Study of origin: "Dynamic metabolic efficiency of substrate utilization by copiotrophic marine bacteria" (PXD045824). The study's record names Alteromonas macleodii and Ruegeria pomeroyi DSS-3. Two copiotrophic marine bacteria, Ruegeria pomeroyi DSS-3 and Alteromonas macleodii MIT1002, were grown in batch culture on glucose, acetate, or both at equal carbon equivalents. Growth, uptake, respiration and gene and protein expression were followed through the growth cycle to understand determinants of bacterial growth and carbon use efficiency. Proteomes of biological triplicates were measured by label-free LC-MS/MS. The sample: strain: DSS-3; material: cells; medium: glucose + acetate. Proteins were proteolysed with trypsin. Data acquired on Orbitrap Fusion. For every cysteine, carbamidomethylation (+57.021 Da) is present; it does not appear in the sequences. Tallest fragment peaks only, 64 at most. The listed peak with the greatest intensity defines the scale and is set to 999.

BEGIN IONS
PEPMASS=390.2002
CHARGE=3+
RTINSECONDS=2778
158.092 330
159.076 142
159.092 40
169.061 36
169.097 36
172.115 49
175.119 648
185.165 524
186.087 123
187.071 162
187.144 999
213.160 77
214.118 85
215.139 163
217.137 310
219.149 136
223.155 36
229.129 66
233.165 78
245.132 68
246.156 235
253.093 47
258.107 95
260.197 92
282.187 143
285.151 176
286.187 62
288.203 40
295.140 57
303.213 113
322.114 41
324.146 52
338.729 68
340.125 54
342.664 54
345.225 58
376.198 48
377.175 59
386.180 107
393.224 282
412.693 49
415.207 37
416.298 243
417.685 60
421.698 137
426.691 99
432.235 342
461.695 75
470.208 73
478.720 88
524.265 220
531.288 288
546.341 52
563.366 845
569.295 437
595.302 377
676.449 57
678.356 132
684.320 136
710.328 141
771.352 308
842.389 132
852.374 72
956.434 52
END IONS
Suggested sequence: LVNASDHWAR [firm, 99%]
Modified residues: none
Error: +0.2 ppm
Intensity explained: 40%
Backbone bonds with an ion: 8 of 9
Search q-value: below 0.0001
From protein: Mechanosensitive ion channel family protein (SPO1871, Q5LS97)
Taxon: Ruegeria pomeroyi
Neutral mass: 1167.579 Da
Order taken from the database: L1-V2
Peak annotations: y1+ 175.119 | y2+ 246.156 | y3+ 432.235 | y4+ 569.295 | y4++ 285.151 | y5+ 684.320 | y5++ 342.664 | y6+ 771.352 | y6++ 386.180 | y7+ 842.389 | y7++ 421.698 | y8+ 956.434 | y8++ 478.720 | b2+ 213.160 | y1-NH3+ 158.092 | y2-NH3+ 229.129 | y3-NH3+ 415.207 | y6-H2O++ 377.175 | y7-H2O++ 412.693 | y8-NH3++ 470.208 | a2+ 185.165 | SDH-H2O internal 322.114 | SDH internal 340.125 | imm. W 159.092
Probably mixed in: ADAMFAR, charge 2, m/z 391.19; its peaks: b2+ 187.071 | b3+ 258.107 | y3+ 393.224 | y4+ 524.265 | y5+ 595.302 | y6+ 710.328